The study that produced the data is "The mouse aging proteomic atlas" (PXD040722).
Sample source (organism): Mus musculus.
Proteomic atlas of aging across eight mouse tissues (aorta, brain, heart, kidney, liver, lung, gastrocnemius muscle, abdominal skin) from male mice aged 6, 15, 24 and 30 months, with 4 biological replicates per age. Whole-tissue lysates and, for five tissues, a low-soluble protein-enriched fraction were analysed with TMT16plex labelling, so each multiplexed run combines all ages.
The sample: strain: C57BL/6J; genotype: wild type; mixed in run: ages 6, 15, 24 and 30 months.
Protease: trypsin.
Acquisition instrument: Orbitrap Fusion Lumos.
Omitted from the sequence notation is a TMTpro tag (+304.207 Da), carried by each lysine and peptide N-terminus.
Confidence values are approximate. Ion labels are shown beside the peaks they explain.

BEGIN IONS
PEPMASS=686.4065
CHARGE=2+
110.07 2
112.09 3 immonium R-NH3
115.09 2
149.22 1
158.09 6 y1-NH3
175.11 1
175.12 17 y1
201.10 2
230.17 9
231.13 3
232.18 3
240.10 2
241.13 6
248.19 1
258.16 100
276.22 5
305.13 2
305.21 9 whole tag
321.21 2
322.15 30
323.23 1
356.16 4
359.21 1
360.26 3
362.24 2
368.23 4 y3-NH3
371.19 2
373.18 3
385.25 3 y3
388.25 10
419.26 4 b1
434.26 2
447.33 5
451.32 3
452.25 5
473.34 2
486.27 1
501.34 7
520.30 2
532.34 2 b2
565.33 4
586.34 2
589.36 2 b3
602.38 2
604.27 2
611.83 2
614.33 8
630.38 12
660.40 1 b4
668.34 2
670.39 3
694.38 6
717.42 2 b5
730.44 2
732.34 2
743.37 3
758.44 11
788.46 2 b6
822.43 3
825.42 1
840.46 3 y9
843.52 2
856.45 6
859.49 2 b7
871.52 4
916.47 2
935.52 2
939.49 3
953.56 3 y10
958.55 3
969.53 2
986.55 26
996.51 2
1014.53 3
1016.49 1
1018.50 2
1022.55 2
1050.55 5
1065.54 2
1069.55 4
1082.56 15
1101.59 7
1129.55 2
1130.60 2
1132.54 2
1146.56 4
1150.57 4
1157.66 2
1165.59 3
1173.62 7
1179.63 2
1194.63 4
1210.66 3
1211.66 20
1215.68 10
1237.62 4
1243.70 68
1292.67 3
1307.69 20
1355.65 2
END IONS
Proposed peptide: NLGAGAAQPLR
Probability: 90%
PTMs: only the fixed ones | Elemental formula: C53[13C]7H103N17[15N]2O17 | Calculated mass: 1370.7955 Da | Precursor error: +2.2 ppm | Cleavages seen: 9 of 10 | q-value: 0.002 | Organism: Mus musculus | Precursor neutral mass: 1370.798 Da | Cleavage: one end was not made by the enzyme | Stretches of unproven order: P9-L10